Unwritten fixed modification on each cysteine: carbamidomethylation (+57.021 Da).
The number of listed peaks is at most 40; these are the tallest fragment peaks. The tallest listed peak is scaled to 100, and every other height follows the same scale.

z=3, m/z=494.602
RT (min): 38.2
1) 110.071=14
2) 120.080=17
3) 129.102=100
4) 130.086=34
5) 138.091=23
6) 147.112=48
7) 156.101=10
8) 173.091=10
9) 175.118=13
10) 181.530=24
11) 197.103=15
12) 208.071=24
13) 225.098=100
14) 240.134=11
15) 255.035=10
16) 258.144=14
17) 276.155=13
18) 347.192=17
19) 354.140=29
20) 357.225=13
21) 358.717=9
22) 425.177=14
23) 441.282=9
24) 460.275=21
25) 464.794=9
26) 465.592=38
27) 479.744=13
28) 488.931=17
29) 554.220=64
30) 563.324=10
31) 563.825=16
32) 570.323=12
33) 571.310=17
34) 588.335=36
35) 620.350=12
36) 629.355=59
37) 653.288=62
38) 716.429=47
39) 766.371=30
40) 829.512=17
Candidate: SHEAEVLKQLAEK
Chance of being right: 0.99
Monoisotopic mass: 1480.7886 Da
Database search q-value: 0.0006
Protein match: Stathmin (STMN1, P16949)
Protein's organism: Homo sapiens
Neutral mass: 1480.784 Da
Fragment annotation: 147.112 -> y1 | 276.155 -> y2 | 347.192 -> y3 | 460.275 -> y4 | 588.335 -> y5 | 716.429 -> y6 | 358.717 -> y6(2+) | 829.512 -> y7 | 464.794 -> y8(2+) | 629.355 -> y11(2+) | 465.592 -> y12(3+) | 225.098 -> b2 | 354.140 -> b3 | 425.177 -> b4 | 554.220 -> b5 | 653.288 -> b6 | 766.371 -> b7 | 129.102 -> y1-H2O | 130.086 -> y1-NH3 | 258.144 -> y2-H2O | 570.323 -> y5-H2O | 571.310 -> y5-NH3 | 620.350 -> y11-H2O(2+) | 197.103 -> a2 | 488.931 -> precursor-NH3(3+) | 441.282 -> int. KQLA | 110.071 -> imm(H)

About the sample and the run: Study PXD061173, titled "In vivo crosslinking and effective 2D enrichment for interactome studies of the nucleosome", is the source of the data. The sample is from Homo sapiens. Sample details: strain: K562; material: whole cells; treatment: in vivo crosslinking with DSBSO; dose: 2 mM DSBSO; extract: DBCO bead affinity enrichment of crosslinked peptides, size exclusion fractionation; fraction: SEC fraction 10. For digestion, trypsin was used. Fragmentation was carried out by HCD, with Orbitrap Eclipse as the instrument.